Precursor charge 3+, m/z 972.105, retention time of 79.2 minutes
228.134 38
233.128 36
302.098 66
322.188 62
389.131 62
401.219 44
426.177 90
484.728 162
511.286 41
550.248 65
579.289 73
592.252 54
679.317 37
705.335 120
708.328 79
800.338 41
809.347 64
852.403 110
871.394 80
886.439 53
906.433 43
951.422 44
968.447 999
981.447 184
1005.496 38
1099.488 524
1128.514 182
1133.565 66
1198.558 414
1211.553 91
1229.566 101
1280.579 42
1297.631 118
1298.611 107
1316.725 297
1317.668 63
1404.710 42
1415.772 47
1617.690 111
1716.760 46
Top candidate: SGFYHLFEFTSN(+0.98)GEVVMPYEQEFR
Est. probability: 0.95
Runners-up: none in contention
PTMs: deamidation on N12
Theoretical neutral mass: 2913.2956 Da
Residues whose order the peaks leave open: S1-H5, S11-E14, Q21-E22, F23-R24
Fragment annotation: internal-N(+0.98)GE 302.098, y2 322.188, internal-SN(+0.98)GE 389.131, y7^2+ 484.728, y8^2+ 550.248, y4 579.289, b5 592.252, b6 705.335, y5 708.328, b14-18^2+ 800.338, b14^2+ 809.347, b7 852.403, y6 871.394, y7-17 951.422, y7 968.447, b8 981.447, y8 1099.488, b9 1128.514, y9 1198.558, b10-18 1211.553, b10 1229.566, y10 1297.631, b14 1617.690, b15 1716.760

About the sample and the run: The sample originates from Maribacter sp. MAR_2009_72. The study asks how particle-associated Maribacter strains degrade laminarin without a canonical polysaccharide utilization locus. Maribacter sp. MAR_2009_72 was grown on limiting casamino acids alone or with added laminarin, glucose or galactose, in triplicate cultures, and whole-cell proteomes were compared. Recorded for this sample: strain: MAR_2009_72 (DSM 29384); material: cells; medium: HaHa_100V with 0.3 g/L casamino acids; treatment: galactose; dose: 2 g/L; time: harvest at OD600 0.25. Proteolytic enzyme: trypsin. The spectra come from Q Exactive HF, and fragmentation was by HCD.